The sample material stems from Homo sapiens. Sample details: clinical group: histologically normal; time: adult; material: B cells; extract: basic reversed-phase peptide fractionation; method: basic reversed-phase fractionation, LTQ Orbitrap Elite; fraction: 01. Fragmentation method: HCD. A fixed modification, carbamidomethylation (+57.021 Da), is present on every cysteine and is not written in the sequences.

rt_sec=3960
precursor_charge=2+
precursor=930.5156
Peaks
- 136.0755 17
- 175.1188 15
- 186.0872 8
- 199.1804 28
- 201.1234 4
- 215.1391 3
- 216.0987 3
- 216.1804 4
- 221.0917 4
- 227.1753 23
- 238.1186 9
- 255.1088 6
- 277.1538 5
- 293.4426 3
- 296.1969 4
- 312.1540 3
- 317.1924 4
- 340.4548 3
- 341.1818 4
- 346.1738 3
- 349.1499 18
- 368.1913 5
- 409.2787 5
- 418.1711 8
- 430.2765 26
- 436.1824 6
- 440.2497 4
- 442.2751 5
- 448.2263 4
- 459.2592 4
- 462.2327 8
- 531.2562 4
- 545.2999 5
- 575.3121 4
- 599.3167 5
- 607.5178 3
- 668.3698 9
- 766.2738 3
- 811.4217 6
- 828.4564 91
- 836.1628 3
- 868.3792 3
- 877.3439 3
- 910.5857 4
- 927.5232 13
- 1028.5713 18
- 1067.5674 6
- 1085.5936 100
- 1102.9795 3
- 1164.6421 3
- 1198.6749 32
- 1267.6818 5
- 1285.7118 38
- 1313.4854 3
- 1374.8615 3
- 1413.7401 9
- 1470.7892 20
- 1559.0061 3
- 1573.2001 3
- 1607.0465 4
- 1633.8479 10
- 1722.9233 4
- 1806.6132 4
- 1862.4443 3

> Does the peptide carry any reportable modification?
No, there is none to report.

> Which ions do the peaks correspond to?
y1: 175.12
y3: 317.19
y4: 430.28
y5: 545.30
y8: 828.46
y9: 927.52
y10: 1028.57
y11: 1085.59
y12: 1198.67
y13: 1285.71
y15: 1470.79
y16: 1633.85
b2: 227.18
b5: 575.31
y8-NH3: 811.42
a2: 199.18
GQ internal: 186.09
SI internal: 201.12
QS internal: 216.10
YG internal: 221.09
IY internal: 277.15
YGQ internal: 349.15
YGQS internal: 436.18
IYGQ internal: 462.23
Y immonium: 136.08

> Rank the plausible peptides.
IIYGQSIGTVPSVDLAAR 0.99

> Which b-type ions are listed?
b2 and b5.